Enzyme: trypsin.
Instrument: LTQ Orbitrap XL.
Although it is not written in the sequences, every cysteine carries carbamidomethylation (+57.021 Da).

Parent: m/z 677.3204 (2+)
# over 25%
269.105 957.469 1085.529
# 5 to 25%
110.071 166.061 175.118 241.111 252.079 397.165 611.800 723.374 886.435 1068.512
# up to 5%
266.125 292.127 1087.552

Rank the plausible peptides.
MHQAYSNVFTR (confident, 99%)

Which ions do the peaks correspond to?
ion	m/z
b2	269.105
y9	1085.529
y8	957.469
b3	397.165
y10^2	611.800
y7	886.435
a2	241.111
immonium H	110.071
y1	175.118
y6	723.374
y9-NH3	1068.512
int. HQ	266.125

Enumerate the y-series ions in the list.
y1, y6, y7, y8, y9 and y10.

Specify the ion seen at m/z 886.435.
What appears at m/z 886.435 is y7, namely the last 7 residues (YSNVFTR), charge 1+.

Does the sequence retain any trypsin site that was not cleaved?
No, none.